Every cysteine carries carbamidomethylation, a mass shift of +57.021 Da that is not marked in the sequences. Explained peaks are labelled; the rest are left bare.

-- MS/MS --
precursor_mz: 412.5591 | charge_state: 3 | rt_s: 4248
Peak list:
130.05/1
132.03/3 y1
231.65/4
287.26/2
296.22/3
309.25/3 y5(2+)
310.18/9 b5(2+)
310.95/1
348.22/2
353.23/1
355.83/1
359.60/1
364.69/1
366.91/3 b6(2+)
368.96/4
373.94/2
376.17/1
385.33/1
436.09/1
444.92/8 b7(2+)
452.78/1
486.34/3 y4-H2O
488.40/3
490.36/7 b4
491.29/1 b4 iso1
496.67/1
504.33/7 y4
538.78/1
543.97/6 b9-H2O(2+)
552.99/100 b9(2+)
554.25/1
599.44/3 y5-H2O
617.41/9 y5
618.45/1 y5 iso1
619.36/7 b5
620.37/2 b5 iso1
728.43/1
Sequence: DKFVEIRSEL (prob. 99%)
Modified residues: none; Chemical formula: C55H90N14O18; Calculated mass: 1234.6558 Da; Error: -0.2 ppm; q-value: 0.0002; From protein: Uncharacterized protein C458.02c (SPAC458.02c, Q9P3W6); Protein positions: 181-190; Residues the ladder does not order: D1-V4, S8-E9

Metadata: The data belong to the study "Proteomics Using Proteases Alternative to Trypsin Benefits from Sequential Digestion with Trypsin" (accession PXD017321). The sample derives from Schizosaccharomyces pombe OY26. Experimental condition: strain: oy26; material: whole cell lysate; extract: in-gel digest with AspN. The protein sample was treated with Asp-N for digestion. Instrument and fragmentation method: LTQ Orbitrap Elite, CID. Fragment m/z values are accurate only to about 0.5.